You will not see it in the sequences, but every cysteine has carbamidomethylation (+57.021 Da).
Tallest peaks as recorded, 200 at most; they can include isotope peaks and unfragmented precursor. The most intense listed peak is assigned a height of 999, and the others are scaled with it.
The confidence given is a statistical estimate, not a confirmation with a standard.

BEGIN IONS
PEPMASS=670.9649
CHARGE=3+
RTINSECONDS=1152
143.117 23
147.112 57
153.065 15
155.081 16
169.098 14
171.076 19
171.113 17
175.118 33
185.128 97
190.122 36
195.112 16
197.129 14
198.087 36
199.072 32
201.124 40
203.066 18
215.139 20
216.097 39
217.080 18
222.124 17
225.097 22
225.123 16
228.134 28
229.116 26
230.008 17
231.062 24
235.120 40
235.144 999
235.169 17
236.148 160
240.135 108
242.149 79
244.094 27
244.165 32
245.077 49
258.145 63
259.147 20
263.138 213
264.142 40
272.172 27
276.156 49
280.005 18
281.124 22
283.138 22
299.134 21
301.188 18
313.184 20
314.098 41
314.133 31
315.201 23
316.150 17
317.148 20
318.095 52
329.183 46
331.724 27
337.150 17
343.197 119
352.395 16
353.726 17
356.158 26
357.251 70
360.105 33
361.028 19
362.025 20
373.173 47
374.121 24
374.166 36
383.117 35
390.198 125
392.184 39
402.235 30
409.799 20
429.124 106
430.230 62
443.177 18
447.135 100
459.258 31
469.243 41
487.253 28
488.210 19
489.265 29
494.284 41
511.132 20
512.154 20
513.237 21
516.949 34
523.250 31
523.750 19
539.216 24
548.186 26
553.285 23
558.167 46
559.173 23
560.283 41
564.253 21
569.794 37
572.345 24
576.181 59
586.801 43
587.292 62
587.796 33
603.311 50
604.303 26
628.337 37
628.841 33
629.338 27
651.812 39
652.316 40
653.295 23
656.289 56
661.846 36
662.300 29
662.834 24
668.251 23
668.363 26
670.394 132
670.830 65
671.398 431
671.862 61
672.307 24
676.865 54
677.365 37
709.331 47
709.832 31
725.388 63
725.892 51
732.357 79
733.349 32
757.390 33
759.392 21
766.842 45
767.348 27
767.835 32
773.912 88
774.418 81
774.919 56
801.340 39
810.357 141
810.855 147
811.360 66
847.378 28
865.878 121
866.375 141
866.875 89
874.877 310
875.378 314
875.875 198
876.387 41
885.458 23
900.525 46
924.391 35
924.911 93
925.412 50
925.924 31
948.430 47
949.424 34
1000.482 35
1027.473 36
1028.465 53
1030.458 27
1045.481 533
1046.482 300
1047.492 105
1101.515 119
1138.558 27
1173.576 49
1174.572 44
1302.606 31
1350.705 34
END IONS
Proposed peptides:
* YVESDDEKPTDENVNEK (99%)
Formula: C83H127N21O37
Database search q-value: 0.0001
Protein match: Transcriptional regulator ATRX (Atrx, Q61687)
Residues: 89-105
Taxon: Mus musculus
Measured neutral mass: 2009.873 Da
Residues whose order the peaks leave open: Y1-V2
Interpreted peaks: [(147.11, "y1 +K"), (276.16, "y2 +E"), (390.20, "y3 +N"), (489.27, "y4 +V"), (603.31, "y5 +N"), (732.36, "y6 +E"), (847.38, "y7 +D"), (948.43, "y8 +T"), (1045.48, "y9 +P"), (523.25, "y9^2"), (1173.58, "y10 +K"), (587.29, "y10^2"), (1302.61, "y11 +E"), (651.81, "y11^2"), (709.33, "y12^2 +D"), (766.84, "y13^2 +D"), (810.36, "y14^2 +S"), (874.88, "y15^2 +E"), (263.14, "b2 +YV"), (392.18, "b3 +E"), (258.15, "y2-H2O"), (373.17, "y3-NH3"), (1027.47, "y9-H2O"), (1028.47, "y9-NH3"), (801.34, "y14-H2O^2"), (865.88, "y15-H2O^2"), (866.38, "y15-NH3^2"), (374.17, "b3-H2O"), (924.39, "b16-NH3^2"), (235.14, "a2"), (199.07, "internal ES-H2O"), (203.07, "internal SD"), (216.10, "internal EN-CO"), (217.08, "internal ES"), (231.06, "internal DD"), (244.09, "internal EN"), (245.08, "internal DE"), (314.13, "internal PTD"), (316.15, "internal VES"), (318.10, "internal SDD"), (360.11, "internal DDE"), (443.18, "internal PTDE"), (447.14, "internal ESDD"), (656.29, "internal PTDENV"), (236.15, "a2+i"), (259.15, "y2-H2O+i"), (264.14, "b2+i"), (523.75, "y9^2+i"), (587.80, "y10^2+i"), (652.32, "y11^2+i"), (709.83, "y12^2+i"), (767.35, "y13^2+i"), (810.86, "y14^2+i"), (811.36, "y14^2+2i"), (866.88, "y15-NH3^2+i"), (875.38, "y15^2+i"), (875.88, "y15^2+2i"), (1046.48, "y9+i"), (1047.49, "y9+2i"), (1174.57, "y10+i")]

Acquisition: Material from Mus musculus was analysed. Conditions of this sample: strain: B16F10; material: cells; genotype: stable expression of TurboID-MFN2; extract: streptavidin pull-down of biotinylated proteins. Digested with trypsin. Spectra were acquired by HCD fragmentation; the instrument was Q Exactive.